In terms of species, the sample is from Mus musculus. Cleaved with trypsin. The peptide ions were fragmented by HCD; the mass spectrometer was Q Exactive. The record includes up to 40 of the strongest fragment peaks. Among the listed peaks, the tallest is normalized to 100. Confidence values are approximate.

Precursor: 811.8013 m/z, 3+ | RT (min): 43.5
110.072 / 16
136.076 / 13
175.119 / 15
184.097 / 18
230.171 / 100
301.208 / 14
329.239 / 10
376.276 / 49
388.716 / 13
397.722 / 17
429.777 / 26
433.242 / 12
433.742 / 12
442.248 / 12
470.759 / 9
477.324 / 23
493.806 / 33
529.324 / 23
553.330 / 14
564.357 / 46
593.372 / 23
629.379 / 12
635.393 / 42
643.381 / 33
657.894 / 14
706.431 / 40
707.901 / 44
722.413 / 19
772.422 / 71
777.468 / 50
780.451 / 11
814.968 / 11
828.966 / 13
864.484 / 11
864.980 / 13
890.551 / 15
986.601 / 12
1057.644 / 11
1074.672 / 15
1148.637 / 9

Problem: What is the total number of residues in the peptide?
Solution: Peptide length = 16 residues.

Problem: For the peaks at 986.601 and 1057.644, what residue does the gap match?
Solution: The gap amounts to 71.043; the matching residue is alanine (A) at residue mass 71.037.

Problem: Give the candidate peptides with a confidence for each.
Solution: {"(+229.16)-AK(+229.16)AEQAK(+100.02)EEIAAASTK(+229.16)": "90%"}

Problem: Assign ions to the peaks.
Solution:
| m/z | ion |
|---|---|
| 230.17 | cleaved tag |
| 772.42 | b9²⁺ |
| 777.47 | y6 |
| 376.28 | y1 |
| 564.36 | y3 |
| 707.90 | b8²⁺ |
| 635.39 | y4 |
| 706.43 | y5 |
| 493.81 | b5²⁺ |
| 643.38 | b7²⁺ |
| 429.78 | b4²⁺ |
| 529.32 | b6²⁺ |
| 477.32 | y2 |
| 890.55 | y7 |
| 301.21 | b1 |
| 828.97 | b10²⁺ |
| 864.98 | b11²⁺+i |
| 986.60 | b5 |
| 1057.64 | b6 |
| 864.48 | b11²⁺ |
| 1148.64 | y9 |

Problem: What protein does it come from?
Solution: Triadin (Trdn, E9Q9K5), residues 418 to 433.